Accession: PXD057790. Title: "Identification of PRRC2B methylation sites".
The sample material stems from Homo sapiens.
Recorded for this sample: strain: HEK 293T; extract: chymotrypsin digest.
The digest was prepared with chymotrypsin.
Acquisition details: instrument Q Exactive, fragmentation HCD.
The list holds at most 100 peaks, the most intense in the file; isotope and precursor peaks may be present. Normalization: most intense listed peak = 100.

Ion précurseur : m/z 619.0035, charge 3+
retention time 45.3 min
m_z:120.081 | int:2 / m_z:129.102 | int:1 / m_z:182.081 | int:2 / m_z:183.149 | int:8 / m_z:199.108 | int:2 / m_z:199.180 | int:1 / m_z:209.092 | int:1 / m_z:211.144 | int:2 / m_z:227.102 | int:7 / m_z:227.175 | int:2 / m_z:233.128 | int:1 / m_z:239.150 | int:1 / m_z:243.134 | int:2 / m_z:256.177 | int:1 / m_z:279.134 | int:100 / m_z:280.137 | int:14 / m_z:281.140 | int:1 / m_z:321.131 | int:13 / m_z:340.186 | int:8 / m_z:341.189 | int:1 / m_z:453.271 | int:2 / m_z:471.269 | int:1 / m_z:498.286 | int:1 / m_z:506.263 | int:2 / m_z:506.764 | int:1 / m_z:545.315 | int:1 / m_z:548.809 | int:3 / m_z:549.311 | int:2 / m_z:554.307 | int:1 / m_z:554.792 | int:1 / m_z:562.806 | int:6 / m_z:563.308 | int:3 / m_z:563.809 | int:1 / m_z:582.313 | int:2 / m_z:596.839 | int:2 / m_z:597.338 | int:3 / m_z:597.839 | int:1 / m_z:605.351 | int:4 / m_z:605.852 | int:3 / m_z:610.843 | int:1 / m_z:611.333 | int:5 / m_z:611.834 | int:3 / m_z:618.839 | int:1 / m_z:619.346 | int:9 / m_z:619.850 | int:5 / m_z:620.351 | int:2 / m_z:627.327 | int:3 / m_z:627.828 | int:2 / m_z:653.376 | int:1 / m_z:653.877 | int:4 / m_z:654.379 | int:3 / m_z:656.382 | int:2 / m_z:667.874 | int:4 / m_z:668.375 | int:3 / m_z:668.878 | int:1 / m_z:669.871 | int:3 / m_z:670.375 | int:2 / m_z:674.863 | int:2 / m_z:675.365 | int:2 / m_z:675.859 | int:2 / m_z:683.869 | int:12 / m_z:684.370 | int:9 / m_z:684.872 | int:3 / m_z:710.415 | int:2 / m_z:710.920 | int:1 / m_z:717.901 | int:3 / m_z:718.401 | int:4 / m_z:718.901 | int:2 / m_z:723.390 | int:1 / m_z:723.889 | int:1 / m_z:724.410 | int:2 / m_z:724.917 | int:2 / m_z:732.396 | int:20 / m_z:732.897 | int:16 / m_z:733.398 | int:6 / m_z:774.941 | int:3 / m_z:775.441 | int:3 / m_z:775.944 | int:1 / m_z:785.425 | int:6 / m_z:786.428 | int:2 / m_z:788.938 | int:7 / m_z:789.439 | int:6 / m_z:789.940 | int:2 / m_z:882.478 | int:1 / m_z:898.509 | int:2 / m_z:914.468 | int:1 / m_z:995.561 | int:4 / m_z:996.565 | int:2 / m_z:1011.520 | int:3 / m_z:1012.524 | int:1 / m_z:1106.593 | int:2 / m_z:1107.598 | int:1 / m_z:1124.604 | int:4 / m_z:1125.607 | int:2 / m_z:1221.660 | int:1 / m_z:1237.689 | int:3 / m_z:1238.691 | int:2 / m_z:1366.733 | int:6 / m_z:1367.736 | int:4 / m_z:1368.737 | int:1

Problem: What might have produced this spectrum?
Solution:
  VRTNGKEPELLEPIPY 99%

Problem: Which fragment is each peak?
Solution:
m/z 279.134: y2
m/z 732.396: b13^2
m/z 732.897: b13^2 isotope
m/z 280.137: y2 isotope
m/z 683.869: b12^2
m/z 684.370: b12^2 isotope
m/z 340.186: internal PEL
m/z 183.149: internal PI-CO
m/z 227.102: internal EP
m/z 788.938: b14^2
m/z 733.398: b13^2 2nd isotope
m/z 789.439: b14^2 isotope
m/z 562.806: b10^2
m/z 785.425: b7
m/z 1366.733: b12
m/z 1124.604: b10
m/z 1367.736: b12 isotope
m/z 1237.689: b11
m/z 684.872: b12^2 2nd isotope
m/z 563.308: b10^2 isotope
m/z 1011.520: b9
m/z 789.940: b14^2 2nd isotope
m/z 582.313: internal PELLE
m/z 674.863: b12-H2O^2
m/z 453.271: internal PELL
m/z 1238.691: b11 isotope
m/z 656.382: b6
m/z 675.365: b12-H2O^2 isotope
m/z 506.263: b9^2
m/z 1125.607: b10 isotope
m/z 120.081: b2-NH3^2
m/z 786.428: b7 isotope
m/z 199.108: internal EP-CO
m/z 182.081: y1
m/z 211.144: internal PI
m/z 243.134: internal EL
m/z 1106.593: b10-H2O
m/z 227.175: internal LL
m/z 341.189: internal PEL isotope
m/z 199.180: internal LL-CO
m/z 1012.524: b9 isotope
m/z 1368.737: b12 2nd isotope
m/z 209.092: internal EP-H2O
m/z 882.478: b8
m/z 281.140: y2 2nd isotope
m/z 471.269: b4
m/z 506.764: b9^2 isotope
m/z 1107.598: b10-H2O isotope
m/z 256.177: b2
m/z 723.889: b13-NH3^2
m/z 563.809: b10^2 2nd isotope
m/z 723.390: b13-H2O^2
m/z 239.150: b2-NH3

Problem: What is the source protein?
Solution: Large ribosomal subunit protein eL21 (RPL21, P46778), residues 141 to 156.

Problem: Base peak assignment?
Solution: What appears at m/z 279.134 is y2, namely the last 2 residues (PY), charge 1+.

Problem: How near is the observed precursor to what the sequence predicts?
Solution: The m/z calculates to 619.0035, so the error is 0.0 ppm.